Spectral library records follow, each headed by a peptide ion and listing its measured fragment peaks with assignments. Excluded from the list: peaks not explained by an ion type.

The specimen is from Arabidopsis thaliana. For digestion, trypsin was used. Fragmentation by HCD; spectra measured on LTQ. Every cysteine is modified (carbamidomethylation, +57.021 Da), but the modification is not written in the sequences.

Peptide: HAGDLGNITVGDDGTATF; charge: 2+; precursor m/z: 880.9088
m/z=267.133 y=100 annotation=y2
m/z=778.383 y=80 annotation=b8
m/z=978.499 y=69 annotation=b10
m/z=166.086 y=46 annotation=y1
m/z=173.092 y=43 annotation=int TA
m/z=665.300 y=30 annotation=b7
m/z=960.488 y=28 annotation=b10-H2O
m/z=209.103 y=24 annotation=b2
m/z=861.420 y=23 annotation=b9-H2O
m/z=320.160 y=23 annotation=y3-H2O
m/z=431.214 y=21 annotation=b9-H2O 2+
m/z=494.235 y=20 annotation=b5
m/z=750.389 y=19 annotation=a8
m/z=480.748 y=18 annotation=b10-H2O 2+
m/z=120.081 y=17 annotation=imm. F
m/z=381.150 y=17 annotation=b4
m/z=249.122 y=16 annotation=y2-H2O
m/z=1150.548 y=15 annotation=b12
m/z=145.097 y=15 annotation=int TA-CO
m/z=1035.520 y=12 annotation=b11
m/z=1265.579 y=12 annotation=b13
m/z=765.306 y=11 annotation=y8-H2O
m/z=110.071 y=11 annotation=imm. H
m/z=1494.687 y=11 annotation=b16
m/z=256.092 y=10 annotation=int DGT-H2O
m/z=950.503 y=9 annotation=a10
m/z=1423.631 y=9 annotation=b15
m/z=783.307 y=8 annotation=y8
m/z=1322.590 y=8 annotation=b14
m/z=1405.620 y=8 annotation=b15-H2O
m/z=703.318 y=7 annotation=b15-H2O 2+
m/z=551.255 y=7 annotation=b6
m/z=274.103 y=7 annotation=int DGT
m/z=288.081 y=7 annotation=int GDD
m/z=478.228 y=7 annotation=y5-H2O
m/z=338.171 y=7 annotation=y3
m/z=421.208 y=6 annotation=y4-H2O
m/z=331.160 y=6 annotation=int GTAT
m/z=440.219 y=6 annotation=b9 2+
m/z=345.141 y=5 annotation=int DGTA
Estimated confidence: 99%